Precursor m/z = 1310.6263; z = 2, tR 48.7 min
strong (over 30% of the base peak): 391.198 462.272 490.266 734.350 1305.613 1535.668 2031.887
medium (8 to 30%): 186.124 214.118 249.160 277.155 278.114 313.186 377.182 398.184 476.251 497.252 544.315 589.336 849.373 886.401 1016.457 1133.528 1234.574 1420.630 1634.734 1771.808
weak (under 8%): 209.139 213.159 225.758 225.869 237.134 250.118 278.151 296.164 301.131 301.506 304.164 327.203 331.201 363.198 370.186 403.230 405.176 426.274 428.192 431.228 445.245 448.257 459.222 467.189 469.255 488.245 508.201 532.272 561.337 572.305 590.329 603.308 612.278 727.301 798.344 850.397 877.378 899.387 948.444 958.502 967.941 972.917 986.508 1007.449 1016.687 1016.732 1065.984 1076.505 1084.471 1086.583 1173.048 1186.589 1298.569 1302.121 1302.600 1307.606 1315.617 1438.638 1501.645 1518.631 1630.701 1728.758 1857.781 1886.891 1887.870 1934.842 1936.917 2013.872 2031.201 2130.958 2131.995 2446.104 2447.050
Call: LYNVVPYHVDDATGQVDMAEVER (very high)
Modifications: none; Molecular formula: C114H174N30O39S; Precursor error: +4.0 ppm; Matched intensity: 83%; Cleavages seen: 21 of 22; Measured neutral mass: 2619.238 Da; Residues whose order the peaks leave open: L1-Y2
Peaks accounted for:
  2031.89 y18
  391.20 b3
  490.27 b4
  734.35 y6
  1305.61 y12
  462.27 a4
  1535.67 y14
  1016.46 y18²⁺
  1634.73 y15
  398.18 internal-PYH
  1420.63 y13
  1771.81 y16
  186.12 internal-NV-CO
  1133.53 y10
  277.16 b2
  278.11 internal-YN
  886.40 y16²⁺
  377.18 internal-YNV
  249.16 a2
  1234.57 y11
  849.37 y7
  313.19 internal-NVV
  589.34 b5
  214.12 internal-NV
  497.25 internal-VPYH
  476.25 internal-YNVV
  986.51 b8
  727.30 internal-PYHVDD
  403.23 y3
  612.28 internal-PYHVD
  1934.84 y17
  603.31 y5
  2130.96 y19
  572.31 b5-NH3
  2013.87 y18-H2O
  561.34 a5
  948.44 y8
  237.13 internal-HV
  1065.98 y19²⁺
  1315.62 b11
  209.14 internal-HV-CO
  467.19 internal-HVDD
  532.27 y4
  1007.45 y18-H2O²⁺
  304.16 y2
  1518.63 y14-NH3
  1886.89 b17
  1302.12 p-NH3²⁺
  2446.10 b22
  363.20 a3
  301.13 internal-YH
  250.12 internal-YN-CO
  967.94 y17²⁺
  1076.51 y9

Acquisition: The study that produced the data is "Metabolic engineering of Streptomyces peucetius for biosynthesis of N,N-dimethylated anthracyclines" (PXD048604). Source species: Streptomyces peucetius subsp. caesius. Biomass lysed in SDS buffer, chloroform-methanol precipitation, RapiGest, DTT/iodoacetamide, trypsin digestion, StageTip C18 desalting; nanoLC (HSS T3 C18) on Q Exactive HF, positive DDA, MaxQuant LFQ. Digestion protease: trypsin. Setup: Q Exactive HF, HCD.